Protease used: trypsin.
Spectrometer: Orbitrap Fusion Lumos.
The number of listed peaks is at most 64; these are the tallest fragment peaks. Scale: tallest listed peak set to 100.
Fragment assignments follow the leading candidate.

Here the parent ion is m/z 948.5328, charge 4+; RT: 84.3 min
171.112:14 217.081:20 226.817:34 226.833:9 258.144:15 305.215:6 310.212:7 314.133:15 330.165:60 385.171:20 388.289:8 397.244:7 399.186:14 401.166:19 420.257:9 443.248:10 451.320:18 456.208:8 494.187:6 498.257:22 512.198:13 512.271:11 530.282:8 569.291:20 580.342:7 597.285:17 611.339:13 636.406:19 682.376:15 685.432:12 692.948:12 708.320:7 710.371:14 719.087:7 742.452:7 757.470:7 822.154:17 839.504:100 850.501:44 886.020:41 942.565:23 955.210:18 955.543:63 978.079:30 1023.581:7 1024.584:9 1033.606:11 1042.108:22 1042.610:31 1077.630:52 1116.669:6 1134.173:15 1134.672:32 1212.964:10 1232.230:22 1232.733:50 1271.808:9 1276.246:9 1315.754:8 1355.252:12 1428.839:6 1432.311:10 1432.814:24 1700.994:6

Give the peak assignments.
y5 = 839.504; b3 = 330.165; y15++ = 1077.630; y18++ iso1 = 1232.733; y10++ = 850.501; y11++ = 886.020; y16++ iso1 = 1134.672; y14++ iso1 = 1042.610; y13++ = 978.079; y22++ iso1 = 1432.814; y12++ = 942.565; y18++ = 1232.230; y14++ = 1042.108; b2 = 217.081; internal PTDS = 401.166; y6++ = 636.406; y22+++ = 955.210; y1 = 451.320; internal PTDSPV = 597.285; internal SVA = 258.144; b7-H2O = 682.376; y16++ = 1134.173; internal PTD = 314.133; internal DSPV = 399.186; internal VA = 171.112; b6-H2O = 611.339; y3 = 685.432; y7++ = 692.948; b5-H2O = 512.271; y14-NH3++ = 1033.606; b4 = 443.248; y22++ = 1432.311; y5++ = 420.257; y6 = 1271.808; b5 = 530.282; y8++ = 757.470; internal PVI = 310.212; y4 = 742.452; internal PVIAQA = 580.342; internal SPVI = 397.244; cleaved tag = 305.215

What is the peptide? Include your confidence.
TDLISVAVEPTDSPVIAQALAGEEIK[TMTpro]PGPHK[TMTpro]
Reliability: confident

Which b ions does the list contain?
b2, b3, b4 and b5.

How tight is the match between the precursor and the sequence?
The calculated m/z is 948.5326, so the error is +0.2 ppm.